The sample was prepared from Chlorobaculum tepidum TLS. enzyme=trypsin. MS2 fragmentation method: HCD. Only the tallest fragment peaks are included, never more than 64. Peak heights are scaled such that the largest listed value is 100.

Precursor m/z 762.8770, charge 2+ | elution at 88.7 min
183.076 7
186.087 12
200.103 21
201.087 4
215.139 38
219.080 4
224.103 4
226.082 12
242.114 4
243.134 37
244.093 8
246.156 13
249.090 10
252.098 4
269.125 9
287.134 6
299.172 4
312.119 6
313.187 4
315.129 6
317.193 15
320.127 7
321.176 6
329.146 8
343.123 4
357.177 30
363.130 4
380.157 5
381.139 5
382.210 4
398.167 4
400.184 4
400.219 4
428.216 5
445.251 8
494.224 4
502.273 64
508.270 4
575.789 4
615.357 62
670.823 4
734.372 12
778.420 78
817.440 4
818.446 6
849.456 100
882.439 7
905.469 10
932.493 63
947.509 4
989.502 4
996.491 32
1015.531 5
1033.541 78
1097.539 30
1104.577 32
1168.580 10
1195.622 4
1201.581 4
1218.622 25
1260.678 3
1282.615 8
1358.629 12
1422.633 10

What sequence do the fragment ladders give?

The precursor sits at m/z 762.8770 with charge 2+, so the neutral mass is 1523.739 Da.

For the y series, read from the C-terminus and start from water plus a proton (19.018):
y2 246.156: +227.138 = a gap that fits A + R, or L/I + N, or Q + V (order open)
y3 317.193: +71.037 = A
y4 445.251: +128.058 = Q
y5 502.273: +57.022 = G
y6 615.357: +113.084 = L/I
y7 778.420: +163.063 = Y
y8 849.456: +71.036 = A
y9 996.491: +147.035 = M(+15.99)
y10 1097.539: +101.048 = T
y11 1168.580: +71.041 = A
y12 1282.615: +114.035 = N
Delta (MH+ - last y): 242.13 = a gap that fits E + L/I, or K + N (order open)

Reading the b ions from the N-terminus, with a proton (1.007) as the start:
b2 243.134: +242.127 = a gap that fits E + L/I, or K + N (order open)
b3 357.177: +114.043 = N
b4 428.216: +71.039 = A

What the steps support is [242.127 Da]NATM(+15.99)AYLGQA[227.138 Da]; they leave the rest open. Leu and Ile weigh the same, so both are written L.

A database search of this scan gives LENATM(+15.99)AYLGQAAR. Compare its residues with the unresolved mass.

242.127 = LE (calculated 242.127)
227.138 = AR (calculated 227.138)
Its calculated mass is 1523.740 Da, and the precursor gives 1523.739.

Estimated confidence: confident, 99%
Annotated peaks: 849.456 [y8], 778.420 [y7], 1033.541 [y10-CH4SO], 502.273 [y5], 932.493 [y9-CH4SO], 615.357 [y6], 215.139 [a2], 243.134 [b2], 996.491 [y9], 1104.577 [y11-CH4SO], 357.177 [b3], 1097.539 [y10], 1218.622 [y12-CH4SO], 317.193 [y3], 246.156 [y2], 186.087 [internal NA], 226.082 [internal EN-H2O], 1168.580 [y11], 249.090 [internal TM(+15.99)], 269.125 [internal NAT-H2O], 244.093 [internal EN], 1282.615 [y12], 445.251 [y4], 320.127 [internal ATM(+15.99)], 315.129 [internal ENA], 287.134 [internal NAT], 428.216 [b4], 575.789 [y11-H2O²⁺], 219.080 [internal M(+15.99)A], 400.219 [a4], 299.172 [internal LGQ]
Another precursor seems to contribute: AQEALQAASM(+15.99)LASSK [z=2] - 200.103 [b2], 321.176 [y3], 329.146 [b3], 400.184 [b4], 1201.581 [b12]